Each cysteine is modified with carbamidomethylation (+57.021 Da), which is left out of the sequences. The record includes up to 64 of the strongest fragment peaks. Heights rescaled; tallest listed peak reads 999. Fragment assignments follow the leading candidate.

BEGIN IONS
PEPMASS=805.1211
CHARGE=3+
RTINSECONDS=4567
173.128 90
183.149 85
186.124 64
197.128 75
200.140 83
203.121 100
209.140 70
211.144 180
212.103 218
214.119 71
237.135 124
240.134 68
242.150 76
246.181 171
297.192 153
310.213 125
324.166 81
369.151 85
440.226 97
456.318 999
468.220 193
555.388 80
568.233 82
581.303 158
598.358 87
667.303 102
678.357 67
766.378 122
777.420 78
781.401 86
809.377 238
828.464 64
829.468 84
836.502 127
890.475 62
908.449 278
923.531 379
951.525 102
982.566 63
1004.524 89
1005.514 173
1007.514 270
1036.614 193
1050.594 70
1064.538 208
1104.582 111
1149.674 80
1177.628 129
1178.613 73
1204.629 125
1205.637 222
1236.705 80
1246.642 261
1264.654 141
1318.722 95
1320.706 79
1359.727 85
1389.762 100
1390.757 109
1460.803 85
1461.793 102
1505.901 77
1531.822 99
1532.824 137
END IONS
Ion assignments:
y2 +VK 246.181
y4 +PL 456.318
y5 +V 555.388
y8 +GSH 836.502
y9 +S 923.531
y10 +L 1036.614
y15 1505.901
b3 +AAV 242.150
b8 809.377
b9 +V 908.449
b10 +V 1007.514
b11 +G 1064.538
b12 +L 1177.628
b13 +S 1264.654
b13-H2O 1246.642
b14-H2O 1359.727
int(PL-CO) 183.149
int(VP) 197.128
int(HV-CO) 209.140
int(PL) 211.144
int(HV) 237.135
int(VPL) 310.213
int(AVH[+15.9949]) 324.166
int(SGSH) 369.151
Top hit: AAVDEAVH[+15.9949]VVGLSILSGSHVPLVK, 0.70
Measured neutral mass: 2412.341 Da

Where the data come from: The sample analysed here came from Hyphomicrobium sp. MC8b. Conditions of this sample: strain: MC8b; material: cells; medium: mineral minimal medium; time: exponential phase; genome: PRJEB40967. The proteins underwent trypsin digestion. The spectra were recorded on Q Exactive HF.